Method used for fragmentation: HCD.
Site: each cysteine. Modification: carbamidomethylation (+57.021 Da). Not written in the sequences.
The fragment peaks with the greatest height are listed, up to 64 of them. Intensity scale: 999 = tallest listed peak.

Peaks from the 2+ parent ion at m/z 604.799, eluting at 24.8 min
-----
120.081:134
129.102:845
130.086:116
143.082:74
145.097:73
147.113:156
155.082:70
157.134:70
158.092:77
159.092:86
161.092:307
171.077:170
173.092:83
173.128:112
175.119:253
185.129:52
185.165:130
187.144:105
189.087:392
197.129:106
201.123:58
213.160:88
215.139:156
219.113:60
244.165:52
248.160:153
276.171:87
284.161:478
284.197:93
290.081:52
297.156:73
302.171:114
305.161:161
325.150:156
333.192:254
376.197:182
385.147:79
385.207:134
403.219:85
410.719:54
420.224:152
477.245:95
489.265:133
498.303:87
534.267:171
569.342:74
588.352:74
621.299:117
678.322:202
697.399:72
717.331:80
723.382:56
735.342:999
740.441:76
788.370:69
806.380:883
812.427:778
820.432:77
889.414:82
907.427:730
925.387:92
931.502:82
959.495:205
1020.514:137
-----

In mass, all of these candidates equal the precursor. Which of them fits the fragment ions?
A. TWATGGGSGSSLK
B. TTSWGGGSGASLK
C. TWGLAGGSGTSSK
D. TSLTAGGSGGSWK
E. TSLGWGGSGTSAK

TSLTAGGSGGSWK, candidate D. Matches among the b and y ions: 1 for A, 1 for B, 1 for C, 14 for D and 5 for E.

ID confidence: 0.99
Fragment assignments: 129.102 is y1-H2O, 130.086 is y1-NH3, 145.097 is int(TA-CO), 147.113 is y1, 155.082 is int(TA-H2O), 159.092 is imm W, 161.092 is a2, 171.077 is b2-H2O, 173.092 is int(TA), 173.128 is int(SL-CO), 187.144 is int(LT-CO), 189.087 is b2, 197.129 is int(LT-H2O), 201.123 is int(SL), 215.139 is int(LT), 284.161 is b3-H2O, 302.171 is b3, 333.192 is y2, 385.207 is b4-H2O, 403.219 is b4, 420.224 is y3, 477.245 is y4, 534.267 is y5, 621.299 is y6, 678.322 is y7, 717.331 is y8-H2O, 735.342 is y8, 788.370 is y9-H2O, 806.380 is y9, 889.414 is y10-H2O, 907.427 is y10, 1020.514 is y11